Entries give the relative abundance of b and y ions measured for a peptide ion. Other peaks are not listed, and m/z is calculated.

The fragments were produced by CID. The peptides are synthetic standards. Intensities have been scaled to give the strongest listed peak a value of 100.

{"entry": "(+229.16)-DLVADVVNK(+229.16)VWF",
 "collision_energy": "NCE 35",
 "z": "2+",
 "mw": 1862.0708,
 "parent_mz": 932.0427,
 "data": [[458.281, 2, "b2"], [557.350, 26, "b3"], [628.387, 5, "b4"], [703.406, 1, "y10^2"], [706.929, 51, "b9^2"], [743.414, 2, "b5"], [756.464, 100, "b10^2"], [808.492, 7, "y4"], [842.482, 72, "b6"], [849.503, 81, "b11^2"], [922.535, 10, "y5"], [941.551, 5, "b7"], [1021.603, 49, "y6"], [1055.593, 6, "b8"], [1306.736, 13, "y9"], [1412.851, 2, "b9"], [1511.920, 2, "b10"]]}

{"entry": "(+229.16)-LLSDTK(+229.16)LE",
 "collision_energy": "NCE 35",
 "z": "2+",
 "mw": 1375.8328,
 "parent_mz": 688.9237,
 "data": [[343.254, 30, "b1"], [456.338, 21, "b2"], [543.370, 10, "b3"], [558.855, 61, "b6^2"], [615.397, 79, "b7^2"], [618.402, 7, "y3"], [658.397, 100, "b4"], [719.450, 83, "y4"], [759.445, 5, "b5"], [834.477, 11, "y5"], [921.509, 35, "y6"], [1034.593, 39, "y7"]]}

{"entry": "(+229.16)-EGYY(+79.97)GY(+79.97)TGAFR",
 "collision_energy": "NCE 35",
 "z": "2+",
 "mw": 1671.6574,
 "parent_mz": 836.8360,
 "data": [[276.150, 1, "y5^2"], [322.187, 28, "y2"], [359.213, 75, "b1"], [393.224, 19, "y3"], [416.234, 32, "b2"], [426.176, 2, "y7^2"], [450.246, 39, "y4"], [547.691, 8, "y8^2"], [551.294, 53, "y5"], [579.298, 43, "b3"], [629.223, 9, "y9^2"], [657.733, 9, "y10^2"], [794.323, 60, "y6"], [822.327, 59, "b4"], [851.345, 37, "y7"], [879.349, 18, "b5"], [1094.374, 40, "y8"], [1122.378, 28, "b6"], [1223.426, 10, "b7"], [1257.438, 23, "y9"], [1280.448, 20, "b8"], [1314.459, 100, "y10"], [1351.485, 41, "b9"], [1498.553, 49, "b10"]]}

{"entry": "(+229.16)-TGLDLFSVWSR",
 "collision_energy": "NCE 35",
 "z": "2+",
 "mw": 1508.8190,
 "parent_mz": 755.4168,
 "data": [[262.151, 2, "y2"], [331.218, 8, "b1"], [388.239, 8, "b2"], [448.230, 5, "y3"], [501.323, 11, "b3"], [547.299, 3, "y4"], [616.350, 100, "b4"], [634.331, 8, "y5"], [729.434, 12, "b5"], [781.399, 6, "y6"], [876.503, 15, "b6"], [894.483, 91, "y7"], [963.535, 10, "b7"], [1009.510, 12, "y8"], [1062.603, 17, "b8"], [1122.594, 3, "y9"], [1179.616, 19, "y10"], [1248.683, 6, "b9"], [1335.715, 9, "b10"]]}

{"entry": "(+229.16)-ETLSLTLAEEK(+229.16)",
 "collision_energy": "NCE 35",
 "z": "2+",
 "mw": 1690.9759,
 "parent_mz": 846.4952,
 "data": [[359.213, 36, "b1"], [376.276, 47, "y1"], [460.260, 43, "b2"], [505.318, 50, "y2"], [573.345, 46, "b3"], [616.869, 12, "y9^2"], [634.361, 48, "y3"], [660.377, 77, "b4"], [705.398, 91, "y4"], [773.461, 53, "b5"], [818.482, 70, "y5"], [874.508, 53, "b6"], [919.530, 100, "y6"], [987.592, 32, "b7"], [1032.614, 44, "y7"], [1058.630, 44, "b8"], [1119.646, 89, "y8"], [1187.672, 40, "b9"], [1232.730, 31, "y9"], [1316.715, 34, "b10"], [1333.778, 44, "y10"]]}

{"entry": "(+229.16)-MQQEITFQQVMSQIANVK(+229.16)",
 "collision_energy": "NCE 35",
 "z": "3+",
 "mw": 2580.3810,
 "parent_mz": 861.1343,
 "data": [[376.276, 100, "y1"], [475.344, 33, "y2"], [489.269, 4, "b2"], [560.323, 8, "y8^2"], [589.387, 54, "y3"], [609.858, 8, "y9^2"], [617.328, 8, "b3"], [660.424, 87, "y4"], [673.887, 8, "y10^2"], [737.916, 8, "y11^2"], [746.370, 42, "b4"], [773.508, 38, "y5"], [811.450, 12, "y12^2"], [901.567, 4, "y6"], [960.502, 21, "b6"], [988.599, 21, "y7"], [1107.571, 21, "b7"], [1119.639, 17, "y8"], [1218.708, 4, "y9"], [1235.629, 17, "b8"], [1346.766, 4, "y10"], [1363.688, 12, "b9"], [1462.756, 12, "b10"], [1593.797, 8, "b11"], [1680.829, 4, "b12"]]}

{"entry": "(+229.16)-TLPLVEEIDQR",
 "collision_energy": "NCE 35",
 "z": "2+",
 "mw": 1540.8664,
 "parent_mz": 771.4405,
 "data": [[303.178, 69, "y2"], [330.669, 1, "y5^2"], [331.218, 18, "b1"], [444.302, 29, "b2"], [531.289, 8, "y4"], [541.355, 1, "b3"], [654.439, 12, "b4"], [660.331, 11, "y5"], [753.507, 15, "b5"], [789.374, 5, "y6"], [882.550, 18, "b6"], [888.442, 5, "y7"], [1001.526, 3, "y8"], [1011.592, 20, "b7"], [1098.579, 60, "y9"], [1124.676, 9, "b8"], [1211.663, 11, "y10"], [1239.703, 100, "b9"], [1367.762, 4, "b10"]]}

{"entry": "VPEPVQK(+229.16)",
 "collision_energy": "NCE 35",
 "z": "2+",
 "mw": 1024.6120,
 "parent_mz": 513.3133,
 "data": [[197.128, 14, "b2"], [326.171, 29, "b3"], [350.731, 100, "y4^2"], [376.276, 32, "y1"], [415.253, 12, "y5^2"], [423.224, 5, "b4"], [463.779, 52, "y6^2"], [522.292, 3, "b5"], [603.403, 7, "y3"], [650.351, 5, "b6"], [700.456, 90, "y4"], [829.498, 17, "y5"], [926.551, 1, "y6"]]}

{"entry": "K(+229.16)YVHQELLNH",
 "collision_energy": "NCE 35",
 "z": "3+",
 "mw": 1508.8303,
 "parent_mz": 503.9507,
 "data": [[156.077, 29, "y1"], [248.648, 13, "y4^2"], [270.120, 6, "y2"], [310.702, 1, "b3^2"], [313.169, 2, "y5^2"], [377.198, 2, "y6^2"], [379.232, 36, "b4^2"], [383.204, 4, "y3"], [443.261, 40, "b5^2"], [445.728, 40, "y7^2"], [496.288, 46, "y4"], [507.782, 12, "b6^2"], [521.328, 31, "b2"], [564.324, 38, "b7^2"], [576.793, 6, "y9^2"], [620.397, 100, "b3"], [620.866, 69, "b8^2"], [625.330, 24, "y5"], [677.888, 67, "b9^2"], [753.389, 13, "y6"], [757.456, 7, "b4"], [885.514, 2, "b5"], [890.448, 4, "y7"]]}